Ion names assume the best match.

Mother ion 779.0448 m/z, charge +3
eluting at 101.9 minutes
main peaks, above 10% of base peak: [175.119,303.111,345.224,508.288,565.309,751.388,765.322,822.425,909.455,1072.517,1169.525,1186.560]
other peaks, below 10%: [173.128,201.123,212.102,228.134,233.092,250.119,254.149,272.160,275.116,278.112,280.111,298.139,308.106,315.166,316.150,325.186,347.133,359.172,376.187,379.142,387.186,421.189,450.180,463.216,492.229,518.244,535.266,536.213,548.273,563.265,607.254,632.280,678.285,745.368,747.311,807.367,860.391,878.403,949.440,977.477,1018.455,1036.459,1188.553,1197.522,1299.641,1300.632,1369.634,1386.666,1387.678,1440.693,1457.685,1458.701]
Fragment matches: 175.119 is y1+ +R, 345.224 is y3+ +GL, 508.288 is y4+ +Y, 565.309 is y5+ +G, 751.388 is y6+ +W, 822.425 is y7+ +A, 909.455 is y8+ +S, 1072.517 is y9+ +Y, 1186.560 is y10+ +N, 1299.641 is y11+ +L, 1386.666 is y12+ +S, 303.111 is b3+ +AAC(cam), 450.180 is b4+ +F, 563.265 is b5+ +L, 678.285 is b6+ +D, 765.322 is b7+ +S, 878.403 is b8+ +L, 949.440 is b9+ +A, 1036.459 is b10+ +S, 548.273 is y5-NH3+, 1169.525 is y10-NH3+, 1369.634 is y12-NH3+, 1440.693 is y13-NH3+, 747.311 is b7-H2O+, 860.391 is b8-H2O+, 1018.455 is b10-H2O+, 275.116 is a3+, 535.266 is a5+, 173.128 is SL-CO internal, 201.123 is SL internal, 228.134 is LN internal, 250.119 is NY-CO internal, 254.149 is SLA-H2O internal, 272.160 is SLA internal, 278.112 is NY internal, 280.111 is C(cam)F-CO internal, 298.139 is LDS-H2O internal, 308.106 is C(cam)F internal, 315.166 is SLN internal, 316.150 is LDS internal, 376.187 is FLD internal, 379.142 is AC(cam)F internal, 387.186 is DSLA internal, 421.189 is C(cam)FL internal, 463.216 is FLDS internal, 492.229 is AC(cam)FL internal, 536.213 is C(cam)FLD internal, 1387.678 is y12+ iso1
Interpretation: AAC(cam)FLDSLASLNYSAWGYGLR
Confidence: 99%
PTMs: carbamidomethylation on C3 | Elemental formula: C106H155N27O31S | Theoretical neutral mass: 2334.1103 Da | Error: +1.0 ppm | Matched intensity: 93% | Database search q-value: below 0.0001 | Source protein: Alpha-1,4 glucan phosphorylase (SMACR_09126, A0A8S8ZGG3) | Location: 193-213

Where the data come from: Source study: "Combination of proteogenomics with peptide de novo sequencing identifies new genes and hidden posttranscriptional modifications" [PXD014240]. The analysed material came from Sordaria macrospora. Sample details: strain: R19027 (wild type); genotype: wild type; genome: PRJNA391581; material: mycelium; time: 7 days; medium: BMM liquid medium; method: trypsin digestion, pH 8. Proteolysis: trypsin.